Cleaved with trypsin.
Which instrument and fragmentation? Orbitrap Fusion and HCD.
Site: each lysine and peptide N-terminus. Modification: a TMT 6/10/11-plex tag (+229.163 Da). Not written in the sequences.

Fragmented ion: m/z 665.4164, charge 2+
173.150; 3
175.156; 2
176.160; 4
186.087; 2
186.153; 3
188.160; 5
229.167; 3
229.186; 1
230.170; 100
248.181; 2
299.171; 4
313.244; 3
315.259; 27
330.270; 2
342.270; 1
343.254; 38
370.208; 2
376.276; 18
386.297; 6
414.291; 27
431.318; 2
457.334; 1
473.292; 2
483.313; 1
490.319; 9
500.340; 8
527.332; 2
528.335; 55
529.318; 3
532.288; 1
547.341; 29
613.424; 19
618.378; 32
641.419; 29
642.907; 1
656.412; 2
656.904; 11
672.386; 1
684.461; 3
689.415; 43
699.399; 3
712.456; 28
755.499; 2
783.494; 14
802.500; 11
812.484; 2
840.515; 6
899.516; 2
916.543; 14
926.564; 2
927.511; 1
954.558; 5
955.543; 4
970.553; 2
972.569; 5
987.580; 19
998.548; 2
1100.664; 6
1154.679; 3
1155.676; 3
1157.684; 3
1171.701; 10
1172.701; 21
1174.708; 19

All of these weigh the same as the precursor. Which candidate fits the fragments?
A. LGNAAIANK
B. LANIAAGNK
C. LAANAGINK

LANIAAGNK, labeled B.

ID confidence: confident
Peak assignments: internal AN 186.087, intact tag 230.170, internal ANI 299.171, a1 315.259, b1 343.254, internal ANIA 370.208, y1 376.276, a2 386.297, b2 414.291, y2-NH3 473.292, y2 490.319, a3 500.340, b3 528.335, y3 547.341, a4 613.424, y4 618.378, b4 641.419, precursor-H2O 2+ 656.412, precursor-NH3 2+ 656.904, y5-NH3 672.386, a5 684.461, y5 689.415, b5 712.456, a6 755.499, b6 783.494, y6 802.500, b7 840.515, y7-NH3 899.516, y7 916.543, a8 926.564, b8 954.558, y8-NH3 970.553, y8 987.580